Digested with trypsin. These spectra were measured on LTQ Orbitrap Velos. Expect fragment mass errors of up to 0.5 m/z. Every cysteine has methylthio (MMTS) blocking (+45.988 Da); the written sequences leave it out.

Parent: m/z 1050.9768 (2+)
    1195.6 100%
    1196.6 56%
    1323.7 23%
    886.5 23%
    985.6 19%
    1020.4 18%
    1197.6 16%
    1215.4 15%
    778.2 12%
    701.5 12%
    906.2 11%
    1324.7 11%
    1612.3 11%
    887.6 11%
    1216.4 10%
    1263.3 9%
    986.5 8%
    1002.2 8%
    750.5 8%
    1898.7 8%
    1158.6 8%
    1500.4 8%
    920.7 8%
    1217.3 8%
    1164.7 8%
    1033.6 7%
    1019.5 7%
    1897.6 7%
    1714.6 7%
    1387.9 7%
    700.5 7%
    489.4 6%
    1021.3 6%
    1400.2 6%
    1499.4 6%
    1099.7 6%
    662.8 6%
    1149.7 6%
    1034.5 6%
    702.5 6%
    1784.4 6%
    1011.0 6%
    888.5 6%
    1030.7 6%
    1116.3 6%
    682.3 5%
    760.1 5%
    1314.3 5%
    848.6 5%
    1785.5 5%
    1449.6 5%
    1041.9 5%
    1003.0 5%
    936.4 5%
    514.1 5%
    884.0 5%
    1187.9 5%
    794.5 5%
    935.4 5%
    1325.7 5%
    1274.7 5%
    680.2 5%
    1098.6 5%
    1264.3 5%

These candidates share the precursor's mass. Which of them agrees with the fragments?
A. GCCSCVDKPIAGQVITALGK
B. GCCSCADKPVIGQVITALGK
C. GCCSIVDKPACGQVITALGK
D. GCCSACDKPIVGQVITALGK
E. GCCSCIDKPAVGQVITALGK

D. Count of matched b and y ions: 11 for A, 18 for B, 11 for C, 22 for D and 13 for E.

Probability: 0.99
Peak labels: 489.4 is y5, 701.5 is y7, 886.5 is y9, 985.6 is y10, 1098.6 is y11, 1195.6 is y12, 1323.7 is y13, 794.5 is y15 2+, 514.1 is b5, 778.2 is b7, 906.2 is b8, 1116.3 is b10, 1215.4 is b11, 750.5 is b14 2+, 760.1 is b7-H2O, 1041.9 is p-H2O 2+, 702.5 is y7 isotope, 887.6 is y9 isotope, 986.5 is y10 isotope, 1196.6 is y12 isotope, 1216.4 is b11 isotope, 1324.7 is y13 isotope